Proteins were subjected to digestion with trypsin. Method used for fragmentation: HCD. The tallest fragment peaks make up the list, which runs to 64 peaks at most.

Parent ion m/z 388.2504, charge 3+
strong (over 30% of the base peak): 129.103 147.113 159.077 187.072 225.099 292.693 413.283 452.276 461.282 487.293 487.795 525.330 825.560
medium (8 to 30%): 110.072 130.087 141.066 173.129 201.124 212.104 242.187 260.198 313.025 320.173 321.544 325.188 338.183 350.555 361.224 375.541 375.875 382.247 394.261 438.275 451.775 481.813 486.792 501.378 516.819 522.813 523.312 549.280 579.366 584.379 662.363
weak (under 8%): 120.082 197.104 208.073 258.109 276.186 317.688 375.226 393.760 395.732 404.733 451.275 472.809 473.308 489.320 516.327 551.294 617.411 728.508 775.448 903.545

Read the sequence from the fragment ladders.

The neutral mass is 1161.729 Da for the 3+ precursor at m/z 388.2504.

The y series goes from the C-terminus, and its starting value is water plus a proton (19.018):
y1 147.113: +128.095 = K
y2 260.198: +113.085 = L/I
y4 501.378: +241.180 = a mass that would fit K + L/I
y6 728.508: +227.130 = a mass that would fit A + R, or L/I + N, or Q + V
y7 825.560: +97.052 = P
Gap from the last y ion to MH+: 337.18 = a gap, not read here

Starting from a proton (1.007), the b series reads from the N-terminus:
b2 201.124: +200.117 = a mass that would fit L/I + S, or T + V
b3 338.183: +137.059 = H
b5 549.280: +211.097 = a mass that would fit N + P
b6 662.363: +113.083 = L/I
b7 775.448: +113.085 = L/I
b8 903.545: +128.097 = K
From: last b ion; to: whole peptide (MH+ - H2O); difference: 241.18 = a mass that would fit K + L/I

Given the precursor mass, the b ion at 549.280 and the y ion at 728.508 break bonds that are 114.04 apart: N

Putting the steps together: {200.117}HPNLLKLK. This is not a full sequence. Leu and Ile weigh the same, so both are written L.

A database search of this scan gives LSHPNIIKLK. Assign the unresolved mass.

- LS: calculated 200.116, observed 200.117
Peptide mass: 1161.723 Da (calculated).

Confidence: confident
Explained peaks: 110.072 (imm H); 129.103 (y_1-18); 130.087 (y_1-17); 147.113 (y_1); 173.129 (a_2); 201.124 (b_2); 242.187 (y_2-18); 260.198 (y_2); 320.173 (b_3-18); 321.544 (y_8(3+)); 325.188 (int. PNI); 338.183 (b_3); 350.555 (y_9(3+)); 382.247 (precursor-18(3+)); 413.283 (y_7(2+)); 438.275 (int. PNII); 452.276 (b_8(2+)); 481.813 (y_8(2+)); 501.378 (y_4); 516.327 (y_9-18(2+)); 516.819 (y_9-17(2+)); 525.330 (y_9(2+)); 549.280 (b_5); 662.363 (b_6); 728.508 (y_6); 775.448 (b_7); 825.560 (y_7); 903.545 (b_8)